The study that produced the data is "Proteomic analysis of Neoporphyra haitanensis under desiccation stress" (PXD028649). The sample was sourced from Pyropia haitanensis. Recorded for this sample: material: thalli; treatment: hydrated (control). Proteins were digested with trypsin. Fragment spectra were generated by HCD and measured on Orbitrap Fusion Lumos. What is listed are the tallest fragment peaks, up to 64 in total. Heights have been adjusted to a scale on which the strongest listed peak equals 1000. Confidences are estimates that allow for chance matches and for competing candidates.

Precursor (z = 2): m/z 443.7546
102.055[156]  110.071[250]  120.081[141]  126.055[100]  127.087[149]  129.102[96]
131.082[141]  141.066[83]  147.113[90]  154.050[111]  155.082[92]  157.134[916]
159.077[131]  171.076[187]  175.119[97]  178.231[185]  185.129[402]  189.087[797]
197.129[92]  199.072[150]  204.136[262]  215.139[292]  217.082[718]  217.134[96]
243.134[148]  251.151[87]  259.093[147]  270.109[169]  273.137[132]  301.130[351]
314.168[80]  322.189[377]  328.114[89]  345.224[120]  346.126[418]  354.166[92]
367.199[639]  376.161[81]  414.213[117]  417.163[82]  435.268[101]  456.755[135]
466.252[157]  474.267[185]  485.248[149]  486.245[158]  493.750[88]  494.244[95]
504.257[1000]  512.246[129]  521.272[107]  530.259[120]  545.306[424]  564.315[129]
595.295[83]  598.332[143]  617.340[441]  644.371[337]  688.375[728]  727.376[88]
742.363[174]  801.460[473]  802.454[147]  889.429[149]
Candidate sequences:
- ELVAELGR (prob. 90%)
Chemical formula: C38H67N11O13
Intensity explained: 12%
Residues the ladder does not order: E1-L2, L6-G7
Fragment matches: 545.306 is y5; 644.371 is y6; 215.139 is a2; 474.267 is y4; 102.055 is a1; 243.134 is b2; 345.224 is y3; 175.119 is y1